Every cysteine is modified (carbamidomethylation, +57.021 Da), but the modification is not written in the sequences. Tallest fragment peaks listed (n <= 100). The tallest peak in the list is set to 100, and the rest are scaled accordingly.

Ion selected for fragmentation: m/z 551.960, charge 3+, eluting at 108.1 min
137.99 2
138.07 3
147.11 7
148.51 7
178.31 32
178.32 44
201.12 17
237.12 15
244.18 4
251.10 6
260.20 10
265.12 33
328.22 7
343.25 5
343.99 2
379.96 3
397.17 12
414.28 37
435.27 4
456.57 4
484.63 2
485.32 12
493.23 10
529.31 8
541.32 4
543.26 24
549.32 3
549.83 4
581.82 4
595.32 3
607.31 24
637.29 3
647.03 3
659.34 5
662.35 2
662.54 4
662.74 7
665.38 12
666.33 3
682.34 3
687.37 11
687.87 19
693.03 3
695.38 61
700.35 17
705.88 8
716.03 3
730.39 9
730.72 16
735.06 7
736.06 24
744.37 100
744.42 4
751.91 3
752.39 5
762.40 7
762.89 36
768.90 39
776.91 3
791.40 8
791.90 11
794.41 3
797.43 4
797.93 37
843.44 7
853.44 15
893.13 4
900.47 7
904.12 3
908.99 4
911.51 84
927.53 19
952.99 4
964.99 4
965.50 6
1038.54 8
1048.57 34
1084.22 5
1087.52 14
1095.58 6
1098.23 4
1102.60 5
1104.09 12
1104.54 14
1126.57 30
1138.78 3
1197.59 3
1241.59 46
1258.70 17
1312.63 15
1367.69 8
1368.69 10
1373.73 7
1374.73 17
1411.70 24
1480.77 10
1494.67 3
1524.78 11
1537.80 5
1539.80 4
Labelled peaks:
ion	m/z
y1	147.11
y2	260.20
y8	927.53
y12++	695.38
y13++	776.91
z2	244.18
z3	343.25
z4	414.28
z5	529.31
z8	911.51
z9	1048.57
z11	1258.70
z12	1373.73
z12++	687.37
z13++	768.90
b2	265.12
b4	493.23
c3	397.17
c5	607.31
c6	744.37
c7	843.44
c9	1126.57
c10	1241.59
c11	1312.63
c12	1411.70
c13	1524.78
c13++	762.89
z12+H	1374.73
z13+H	1537.80
a2	237.12
z12++ M+1	687.87
First choice: TYDIPHVWPDAVLK
ID confidence: very high
Molecular formula: C79H116N18O21
Theoretical neutral mass: 1652.8562 Da
Explained intensity: 57%
Cleavages seen: 12 of 13
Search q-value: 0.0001
Neutral mass: 1652.858 Da

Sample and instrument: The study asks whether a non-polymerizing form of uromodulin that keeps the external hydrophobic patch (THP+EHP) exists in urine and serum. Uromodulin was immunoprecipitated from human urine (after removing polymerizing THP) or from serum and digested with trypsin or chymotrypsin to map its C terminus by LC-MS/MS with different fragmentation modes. Sample conditions: organism: Homo sapiens; method: Orbitrap Fusion Lumos, trypsin digest, EThcD. Protein digestion was performed with trypsin. Fragmentation method: EThcD.